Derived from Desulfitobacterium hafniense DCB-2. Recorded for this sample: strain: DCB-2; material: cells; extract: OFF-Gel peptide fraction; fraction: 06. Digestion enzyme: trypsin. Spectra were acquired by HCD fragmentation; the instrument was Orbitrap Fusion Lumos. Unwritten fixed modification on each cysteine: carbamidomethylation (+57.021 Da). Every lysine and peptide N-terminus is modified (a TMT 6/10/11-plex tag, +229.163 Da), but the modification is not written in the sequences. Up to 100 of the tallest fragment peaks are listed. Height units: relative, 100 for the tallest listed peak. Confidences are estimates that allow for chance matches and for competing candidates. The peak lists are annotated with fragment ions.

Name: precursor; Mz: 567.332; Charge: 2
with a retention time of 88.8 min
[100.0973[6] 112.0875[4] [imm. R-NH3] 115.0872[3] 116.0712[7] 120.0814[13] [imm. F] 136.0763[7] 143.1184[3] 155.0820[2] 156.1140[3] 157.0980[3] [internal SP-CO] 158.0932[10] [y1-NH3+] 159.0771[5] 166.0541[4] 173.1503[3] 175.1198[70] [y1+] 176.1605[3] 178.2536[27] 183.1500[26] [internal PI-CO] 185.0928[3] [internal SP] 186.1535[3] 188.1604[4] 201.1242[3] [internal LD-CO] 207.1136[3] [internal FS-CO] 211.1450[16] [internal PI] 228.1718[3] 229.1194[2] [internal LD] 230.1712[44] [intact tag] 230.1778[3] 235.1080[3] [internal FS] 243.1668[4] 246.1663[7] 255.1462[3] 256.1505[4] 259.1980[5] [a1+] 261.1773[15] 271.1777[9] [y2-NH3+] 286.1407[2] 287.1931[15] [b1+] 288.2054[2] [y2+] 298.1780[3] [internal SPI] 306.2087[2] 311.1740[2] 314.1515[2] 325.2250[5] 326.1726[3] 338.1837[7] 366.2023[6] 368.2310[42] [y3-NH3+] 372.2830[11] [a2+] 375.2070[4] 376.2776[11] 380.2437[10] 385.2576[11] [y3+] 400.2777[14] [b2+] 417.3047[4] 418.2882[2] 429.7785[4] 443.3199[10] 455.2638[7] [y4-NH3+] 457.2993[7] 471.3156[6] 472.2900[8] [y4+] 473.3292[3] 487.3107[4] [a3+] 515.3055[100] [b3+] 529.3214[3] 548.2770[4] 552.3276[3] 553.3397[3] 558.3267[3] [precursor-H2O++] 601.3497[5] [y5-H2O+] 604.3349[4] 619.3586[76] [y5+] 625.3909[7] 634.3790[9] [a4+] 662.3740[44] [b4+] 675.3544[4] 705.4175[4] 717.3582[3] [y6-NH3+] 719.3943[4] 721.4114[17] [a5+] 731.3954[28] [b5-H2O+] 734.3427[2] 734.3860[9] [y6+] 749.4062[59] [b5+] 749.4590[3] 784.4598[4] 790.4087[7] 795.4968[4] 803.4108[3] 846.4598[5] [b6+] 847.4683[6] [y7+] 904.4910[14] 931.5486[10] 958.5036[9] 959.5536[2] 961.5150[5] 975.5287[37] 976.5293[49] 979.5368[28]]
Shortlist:
1. GLDFSPIR (0.99)
Theoretical neutral mass: 1132.6443 Da
Matched intensity: 62%
Taxon: Desulfitobacterium hafniense
Precursor neutral mass: 1132.649 Da
Order not fixed by the main ion series: none